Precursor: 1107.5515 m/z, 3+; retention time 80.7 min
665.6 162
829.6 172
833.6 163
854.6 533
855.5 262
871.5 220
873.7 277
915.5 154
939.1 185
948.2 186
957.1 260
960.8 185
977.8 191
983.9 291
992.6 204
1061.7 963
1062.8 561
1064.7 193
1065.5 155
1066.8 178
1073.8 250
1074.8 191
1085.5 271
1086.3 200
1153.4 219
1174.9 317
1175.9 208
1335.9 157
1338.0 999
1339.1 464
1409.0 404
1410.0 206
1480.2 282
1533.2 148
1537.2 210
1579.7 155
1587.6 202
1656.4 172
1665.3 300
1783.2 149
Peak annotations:
873.7  y8
960.8  y9
1061.7  y10
1174.9  y11
1338.0  y12
1409.0  y13
833.6  y15^2+
871.5  b7
957.1  b17^2+
992.6  b18^2+
948.2  b17-18^2+
854.6  b7-17 or b23^3+
983.9  b27^3+ or b18-18^2+
1062.8  y10 13C
1175.9  y11 13C
1339.1  y12 13C
1410.0  y13 13C
Best hit: QREEQAEPDGTEVADK[+58.0055]AAYLTSLNSADLLK - 0.35
Measured neutral mass: 3319.633 Da

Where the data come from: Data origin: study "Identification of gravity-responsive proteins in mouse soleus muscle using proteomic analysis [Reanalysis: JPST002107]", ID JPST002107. The sample is from Mus musculus. The proteins were cleaved with trypsin. The fragmentation method was CID, and the measurements were made on LTQ Orbitrap Elite. Fragments were measured at unit resolution, so match them within 0.5 m/z.